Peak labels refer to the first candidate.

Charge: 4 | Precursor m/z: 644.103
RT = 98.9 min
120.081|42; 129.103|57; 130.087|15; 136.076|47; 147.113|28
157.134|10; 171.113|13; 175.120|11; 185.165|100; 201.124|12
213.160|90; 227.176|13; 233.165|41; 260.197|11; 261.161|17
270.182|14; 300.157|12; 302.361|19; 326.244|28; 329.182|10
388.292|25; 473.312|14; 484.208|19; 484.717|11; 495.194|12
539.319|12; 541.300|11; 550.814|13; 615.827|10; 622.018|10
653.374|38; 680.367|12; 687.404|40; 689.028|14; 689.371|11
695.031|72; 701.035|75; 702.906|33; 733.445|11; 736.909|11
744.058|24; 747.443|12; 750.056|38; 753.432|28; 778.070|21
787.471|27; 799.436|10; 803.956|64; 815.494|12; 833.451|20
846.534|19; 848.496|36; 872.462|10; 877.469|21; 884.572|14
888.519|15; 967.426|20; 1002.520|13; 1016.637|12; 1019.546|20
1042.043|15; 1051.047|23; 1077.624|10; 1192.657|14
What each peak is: y1 at 147.113; y3 at 388.292; y6 at 687.404; y7 at 815.494; y9 at 1077.624; y9++ at 539.319; y10 at 1192.657; y11++ at 653.374; y12++ at 702.906; y13++ at 753.432; y14++ at 803.956; y15++ at 877.469; y17++ at 1002.520; y18++ at 1051.047; y18+++ at 701.035; y19+++ at 750.056; b2 at 213.160; b3 at 326.244; b4 at 473.312; y1-H2O at 129.103; y1-NH3 at 130.087; y18-H2O++ at 1042.043; a2 at 185.165; int(TV) at 201.124; int(LI) at 227.176; int(IF-CO) at 233.165; int(IF) at 261.161; int(PSYM[Oxidation]) at 495.194; int(PSDLK) at 541.300; imm(F) at 120.081; imm(Y) at 136.076
Likeliest peptide: VLIFPSYM[Oxidation]TTVIDYVKPSDLKK
Posterior probability: 99%
Formula: C121H193N25O34S; Monoisotopic mass: 2572.3862 Da; Matched intensity: 64%; Backbone bonds with an ion: 15 of 21; Protein match: CDK5 and ABL1 enzyme substrate 1 (CABLES1, Q8TDN4); Residues: 475-496; Observed mass: 2572.383 Da

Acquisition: The sample under study is from Homo sapiens. Sample details: material: cultured breast cancer cells. Proteins were subjected to digestion with trypsin. Note that fragmentation was by HCD.